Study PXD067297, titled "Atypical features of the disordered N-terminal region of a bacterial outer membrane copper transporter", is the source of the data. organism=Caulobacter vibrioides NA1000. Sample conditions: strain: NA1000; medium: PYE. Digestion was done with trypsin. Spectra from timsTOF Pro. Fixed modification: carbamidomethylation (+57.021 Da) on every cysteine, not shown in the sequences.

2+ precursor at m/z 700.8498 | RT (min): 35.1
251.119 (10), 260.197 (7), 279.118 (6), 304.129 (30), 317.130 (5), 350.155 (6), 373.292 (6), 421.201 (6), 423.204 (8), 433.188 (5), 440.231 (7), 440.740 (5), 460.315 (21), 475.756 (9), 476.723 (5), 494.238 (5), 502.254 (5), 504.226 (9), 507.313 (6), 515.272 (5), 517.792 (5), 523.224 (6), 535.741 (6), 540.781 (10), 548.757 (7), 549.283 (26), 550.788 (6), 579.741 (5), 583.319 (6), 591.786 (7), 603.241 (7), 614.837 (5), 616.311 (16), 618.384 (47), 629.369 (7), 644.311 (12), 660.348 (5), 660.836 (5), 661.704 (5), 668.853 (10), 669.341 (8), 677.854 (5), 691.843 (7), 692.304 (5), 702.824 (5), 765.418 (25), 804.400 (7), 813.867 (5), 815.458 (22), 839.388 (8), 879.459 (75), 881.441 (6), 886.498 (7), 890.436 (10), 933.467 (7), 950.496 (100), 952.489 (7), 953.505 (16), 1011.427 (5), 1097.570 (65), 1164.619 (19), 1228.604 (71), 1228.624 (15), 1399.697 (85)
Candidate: TAMFANM(ox)SASLIK (confidence 99%)
Molecular formula: C60H101N15O19S2
Intensity explained: 61%
Bond coverage: 8 of 12
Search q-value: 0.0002
From protein: Large ribosomal subunit protein bL17 (rplQ, B8H4G0)
Location: 18-30
Organism: Caulobacter vibrioides
Interpreted peaks: int. MF-CO = 251.119; y2 = 260.197; int. MF = 279.118; b3 = 304.129; int. AMF = 350.155; b4-H2O = 433.188; y8²⁺ = 440.231; y4 = 460.315; y9²⁺ = 475.756; b5-H2O = 504.226; y10-NH3²⁺ = 540.781; y10²⁺ = 549.283; y6 = 618.384; precursor-CH4SO²⁺ = 668.853; precursor-H2O²⁺ = 691.843; y7 = 765.418; y8-CH4SO = 815.458; y8 = 879.459; y9-CH4SO = 886.498; y9-NH3 = 933.467; y9 = 950.496; y10 = 1097.570; y11 = 1228.604